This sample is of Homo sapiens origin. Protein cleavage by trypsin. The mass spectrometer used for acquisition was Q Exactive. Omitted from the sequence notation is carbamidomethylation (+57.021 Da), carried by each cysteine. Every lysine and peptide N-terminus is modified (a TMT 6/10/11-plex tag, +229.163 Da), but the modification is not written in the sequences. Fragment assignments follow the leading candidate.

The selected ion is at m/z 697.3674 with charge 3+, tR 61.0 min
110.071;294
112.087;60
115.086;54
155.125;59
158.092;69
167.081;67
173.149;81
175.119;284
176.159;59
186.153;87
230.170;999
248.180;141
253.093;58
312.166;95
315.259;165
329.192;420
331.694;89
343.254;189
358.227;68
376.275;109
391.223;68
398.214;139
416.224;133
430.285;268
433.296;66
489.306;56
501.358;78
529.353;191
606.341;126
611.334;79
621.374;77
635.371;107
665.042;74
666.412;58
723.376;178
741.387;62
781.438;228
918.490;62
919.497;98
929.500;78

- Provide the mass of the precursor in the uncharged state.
  The neutral mass is 2089.080 Da, from (m/z − 1.00728) × 3.

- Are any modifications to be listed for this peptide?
  Yes. Modification list: phosphorylation on S11.

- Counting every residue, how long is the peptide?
  It contains 14 residues.

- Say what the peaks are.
  175.119 = y1 | 329.192 = y3 | 343.254 = b1 | 430.285 = b2 | 529.353 = b3 | 666.412 = b4 | 781.438 = b5 | 391.223 = b5²⁺ | 635.371 = b7²⁺ | 158.092 = y1-NH3 | 312.166 = y3-NH3 | 398.214 = y4-H3PO4 | 723.376 = y7-H3PO4 | 606.341 = y9-H3PO4²⁺ | 315.259 = a1 | 501.358 = a3 | 253.093 = internal HD | 489.306 = internal MK | 741.387 = internal HDMK | 110.071 = imm. H | 112.087 = imm. R-NH3 | 230.170 = intact tag

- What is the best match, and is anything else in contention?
  1. LSVHDMKPLDS[Phospho]PGR [99%]

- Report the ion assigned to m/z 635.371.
  The signal at m/z 635.371 corresponds to b7²⁺, namely the first 7 residues (LSVHDMK), charge 2+.

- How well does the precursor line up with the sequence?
  The calculated m/z equals 697.3672; accordingly, the error equals +0.3 ppm.

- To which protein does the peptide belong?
  Thyroid receptor-interacting protein 11 (TRIP11, Q15643), residues 1881 to 1894.

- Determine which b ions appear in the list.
  b1, b2, b3, b4, b5 and b7.